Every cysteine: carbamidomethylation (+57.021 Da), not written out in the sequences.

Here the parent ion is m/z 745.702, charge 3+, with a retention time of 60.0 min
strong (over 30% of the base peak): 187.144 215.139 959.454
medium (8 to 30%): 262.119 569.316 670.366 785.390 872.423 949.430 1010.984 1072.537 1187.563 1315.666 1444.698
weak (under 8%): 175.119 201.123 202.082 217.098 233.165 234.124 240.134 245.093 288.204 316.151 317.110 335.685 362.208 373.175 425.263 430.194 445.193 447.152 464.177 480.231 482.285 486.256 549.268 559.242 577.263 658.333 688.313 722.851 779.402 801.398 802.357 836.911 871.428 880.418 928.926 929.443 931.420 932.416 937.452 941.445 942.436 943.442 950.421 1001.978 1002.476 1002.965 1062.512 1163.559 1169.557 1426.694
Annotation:
175.119	y1 +R
288.204	y2 +L
425.263	y3 +H
482.285	y4 +G
569.316	y5 +S
670.366	y6 +T
335.685	y6 2+
785.390	y7 +D
872.423	y8 +S
959.454	y9 +S
480.231	y9 2+
1072.537	y10 +I
1187.563	y11 +D
1315.666	y12 +K
658.333	y12 2+
1444.698	y13 +E
722.851	y13 2+
779.402	y14 2+ +I
836.911	y15 2+ +D
880.418	y16 2+ +S
937.452	y17 2+ +N
1010.984	y18 2+ +F
215.139	b2 +TL
362.208	b3 +F
1163.559	b10
941.445	y9-H2O
942.436	y9-NH3
1169.557	y11-H2O
1426.694	y13-H2O
871.428	y16-H2O 2+
928.926	y17-NH3 2+
1001.978	y18-H2O 2+
1002.476	y18-NH3 2+
187.144	a2
201.123	internal IS
202.082	internal NS
234.124	internal FN-CO
262.119	internal FN
316.151	internal SDI
317.110	internal NSD
373.175	internal EKD
430.194	internal NSDI
445.193	internal SDIE
464.177	internal FNSD
486.256	internal DIEK
943.442	y9-NH3 M+1
Candidate sequences:
1) TLFNSDIEKDISSDTSGHLR	very high
PTMs: none; Formula: C94H151N27O36; Theoretical neutral mass: 2234.0815 Da; Bond coverage: 18 of 19; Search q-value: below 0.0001; Protein match: Annexin (DPMN_098065, A0A9D4R6A9); Location: 140-159; Species: Dreissena polymorpha; Order taken from the database: T1-L2

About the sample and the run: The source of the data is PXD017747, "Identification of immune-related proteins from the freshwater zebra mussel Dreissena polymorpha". organism=Dreissena polymorpha. Enzyme: trypsin. Tandem mass spectra were obtained on Q Exactive HF.